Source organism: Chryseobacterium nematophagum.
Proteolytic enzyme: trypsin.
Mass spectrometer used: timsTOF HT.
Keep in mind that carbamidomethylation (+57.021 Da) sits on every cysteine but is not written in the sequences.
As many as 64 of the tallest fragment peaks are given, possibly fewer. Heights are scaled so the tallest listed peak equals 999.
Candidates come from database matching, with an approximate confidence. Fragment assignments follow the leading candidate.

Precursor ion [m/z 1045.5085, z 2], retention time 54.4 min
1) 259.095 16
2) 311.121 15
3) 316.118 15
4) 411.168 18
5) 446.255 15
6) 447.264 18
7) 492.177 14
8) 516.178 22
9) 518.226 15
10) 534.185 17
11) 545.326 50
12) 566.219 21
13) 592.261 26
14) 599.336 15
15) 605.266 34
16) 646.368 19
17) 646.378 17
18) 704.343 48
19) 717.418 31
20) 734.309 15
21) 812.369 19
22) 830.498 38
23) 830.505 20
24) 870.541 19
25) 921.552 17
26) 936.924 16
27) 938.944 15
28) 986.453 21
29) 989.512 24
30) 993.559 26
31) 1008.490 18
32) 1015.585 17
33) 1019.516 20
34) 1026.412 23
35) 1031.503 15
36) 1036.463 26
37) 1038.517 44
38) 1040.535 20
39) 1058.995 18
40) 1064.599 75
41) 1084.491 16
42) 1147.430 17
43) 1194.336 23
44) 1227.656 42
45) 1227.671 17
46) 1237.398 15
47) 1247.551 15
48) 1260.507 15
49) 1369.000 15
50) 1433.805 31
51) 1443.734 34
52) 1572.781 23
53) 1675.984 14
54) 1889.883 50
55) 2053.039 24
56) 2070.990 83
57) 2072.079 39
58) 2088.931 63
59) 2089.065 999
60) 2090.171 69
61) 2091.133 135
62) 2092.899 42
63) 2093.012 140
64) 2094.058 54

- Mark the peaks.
  - 446.255: y4
- 518.226: b5
- 545.326: y5
- 646.378: y6
- 717.418: y7
- 734.309: b7
- 830.498: y8
- 936.924: y17-NH3++
- 993.559: y9
- 1026.412: b9
- 1064.599: y10
- 1227.656: y11
- 1260.507: b11
- 1443.734: y13
- 1572.781: y14
- 1889.883: y17

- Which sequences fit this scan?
  ISMGEESEYAYLATVDALK, probability 99%

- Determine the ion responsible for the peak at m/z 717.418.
  Identity of m/z 717.418: y7 - the last 7 residues (ATVDALK), charge 1+.